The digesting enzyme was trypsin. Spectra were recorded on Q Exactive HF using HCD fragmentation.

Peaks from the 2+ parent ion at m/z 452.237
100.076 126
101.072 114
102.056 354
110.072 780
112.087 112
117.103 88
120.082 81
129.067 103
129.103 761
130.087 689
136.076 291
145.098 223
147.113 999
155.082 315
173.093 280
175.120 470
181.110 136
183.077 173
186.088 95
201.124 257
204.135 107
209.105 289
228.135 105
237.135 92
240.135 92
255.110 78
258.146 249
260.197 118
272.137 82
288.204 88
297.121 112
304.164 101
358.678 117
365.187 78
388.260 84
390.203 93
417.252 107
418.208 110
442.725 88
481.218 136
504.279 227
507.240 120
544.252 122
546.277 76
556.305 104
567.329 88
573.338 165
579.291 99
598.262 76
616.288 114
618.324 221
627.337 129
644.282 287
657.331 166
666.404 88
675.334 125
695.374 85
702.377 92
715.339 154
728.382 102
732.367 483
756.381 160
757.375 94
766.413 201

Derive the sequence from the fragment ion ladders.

A precursor at m/z 452.237 with charge 2+ means a neutral mass of 902.459 Da.

y series, read from the C-terminus, beginning at water plus a proton (19.018):
y1 147.113: +128.095 = K
y2 260.197: +113.084 = L/I
y 695.374: +435.177 = an unassigned stretch
y 766.413: +71.039 = A
From: last y ion; to: whole peptide (MH+); difference: 137.05 = H

With a proton (1.007) as the starting point, the b ladder from the N-terminus reads:
b2 209.105: +208.098 = a gap consistent with A + H
b 481.218: +272.113 = an unassigned stretch
b 644.282: +163.064 = Y
Remaining mass between the last b ion and MH+ - H2O: 241.17 = a gap consistent with K + L/I

These steps get as far as HA[gap 272.113]YLK, leaving the gaps open. Each L may be isoleucine.

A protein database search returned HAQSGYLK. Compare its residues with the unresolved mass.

272.113 Da is QSG, whose residues add up to 272.112.
Its calculated mass is 902.461 Da, and the precursor gives 902.459.

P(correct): 90%
Fragment ions:
101.072	immonium Q
110.072	immonium H
129.103	y1-H2O
130.087	y1-NH3
136.076	immonium Y
147.113	y1
181.110	a2
209.105	b2
260.197	y2
481.218	b5
616.288	a6
644.282	b6
695.374	y6
766.413	y7